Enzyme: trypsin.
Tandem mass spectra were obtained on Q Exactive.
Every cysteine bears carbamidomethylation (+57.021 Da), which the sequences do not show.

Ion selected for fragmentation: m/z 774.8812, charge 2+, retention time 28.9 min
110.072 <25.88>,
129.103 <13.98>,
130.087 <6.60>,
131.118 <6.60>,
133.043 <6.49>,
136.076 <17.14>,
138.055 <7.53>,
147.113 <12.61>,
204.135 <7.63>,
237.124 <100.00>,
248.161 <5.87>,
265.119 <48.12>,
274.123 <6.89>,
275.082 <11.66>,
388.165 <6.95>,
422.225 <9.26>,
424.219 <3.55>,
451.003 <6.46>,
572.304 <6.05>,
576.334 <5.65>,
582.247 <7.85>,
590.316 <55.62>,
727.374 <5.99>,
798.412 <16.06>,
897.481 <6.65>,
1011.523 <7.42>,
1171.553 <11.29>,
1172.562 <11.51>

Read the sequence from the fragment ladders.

Neutral mass 1547.748 Da (precursor m/z 774.8812, 2+).

y fragments, read from the C-terminus, starting with one water and one proton (19.018):
y1 147.113: +128.095 = K
y2 248.161: +101.048 = T
y4 422.225: +174.064 = a gap consistent with S + S
y6 590.316: +168.091 = a gap that may be A + P (this step gives no order)
y7 727.374: +137.058 = H
y8 798.412: +71.038 = A
y9 897.481: +99.069 = V
y10 1011.523: +114.042 = N
y11 1171.553: +160.030 = C(+57.02)
Remaining mass between the last y ion and MH+: 377.20 = a gap of unknown composition

Reading, N- to C-terminus: [gap 377.20]CNVAH[gap 168.091][gap 174.064]TK (unresolved stretches are given as masses).

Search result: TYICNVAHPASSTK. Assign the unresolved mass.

377.20 Da is TYI, whose residues add up to 377.195.
168.091 Da is PA, whose residues add up to 168.090.
174.064 Da is SS, whose residues add up to 174.064.
The whole peptide comes to 1547.740 Da, against 1547.748 measured.

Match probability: 0.99
Annotated peaks: 110.072 imm H, 129.103 y1-H2O+, 130.087 y1-NH3+, 133.043 imm C(cam), 136.076 imm Y, 147.113 y1+, 237.124 a2+, 248.161 y2+, 265.119 b2+, 274.123 IC internal, 275.082 CN internal, 388.165 ICN internal, 422.225 y4+, 572.304 y6-H2O+, 590.316 y6+, 727.374 y7+, 798.412 y8+, 897.481 y9+, 1011.523 y10+, 1171.553 y11+, 1172.562 y11+ M+1